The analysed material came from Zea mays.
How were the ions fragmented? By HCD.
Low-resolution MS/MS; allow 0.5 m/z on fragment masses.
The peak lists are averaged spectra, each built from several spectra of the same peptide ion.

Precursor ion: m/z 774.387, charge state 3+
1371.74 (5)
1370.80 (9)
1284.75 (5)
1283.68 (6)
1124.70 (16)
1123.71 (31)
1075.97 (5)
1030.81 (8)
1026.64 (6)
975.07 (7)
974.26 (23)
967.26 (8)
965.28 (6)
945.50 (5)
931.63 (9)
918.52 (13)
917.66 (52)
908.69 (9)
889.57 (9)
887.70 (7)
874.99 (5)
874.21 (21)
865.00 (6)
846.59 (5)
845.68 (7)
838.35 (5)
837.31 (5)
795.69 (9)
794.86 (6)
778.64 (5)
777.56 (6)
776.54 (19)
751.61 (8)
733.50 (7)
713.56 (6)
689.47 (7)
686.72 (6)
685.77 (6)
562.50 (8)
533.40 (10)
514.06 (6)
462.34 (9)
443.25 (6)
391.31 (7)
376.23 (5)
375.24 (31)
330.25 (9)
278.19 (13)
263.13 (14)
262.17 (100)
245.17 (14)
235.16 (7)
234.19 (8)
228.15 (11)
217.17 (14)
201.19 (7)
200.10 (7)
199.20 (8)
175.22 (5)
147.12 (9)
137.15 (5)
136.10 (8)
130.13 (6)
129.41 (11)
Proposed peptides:
- FNIISGTSMSC(cam)PHISGVAALMK (confident, 99%)
Monoisotopic mass: 2320.1378 Da | Cleavages seen: 18 of 21
Ion assignments: {"y1-NH3": 130.13, "y1": 147.12, "a2": 234.19, "b2-NH3": 245.17, "b2": 262.17, "y2": 278.19, "b3": 375.24, "b3 13C": 376.23, "y3": 391.31, "y4": 462.34, "y10(2+)": 514.06, "y5": 533.40, "y11(2+)": 562.50, "y7": 689.47, "b7": 733.50, "y14(2+)": 751.61, "y8": 776.54, "y8 13C": 777.56, "y15(2+)": 794.86, "y17-H2O(2+)": 865.00, "y17(2+)": 874.21, "y9": 889.57, "y18-H2O(2+)": 908.69, "y18(2+)": 917.66, "y19(2+)": 974.26, "y10": 1026.64, "y20(2+)": 1030.81, "y11": 1123.71, "y11 13C": 1124.70, "y12": 1283.68, "y12 13C": 1284.75, "y13": 1370.80, "y13 13C": 1371.74}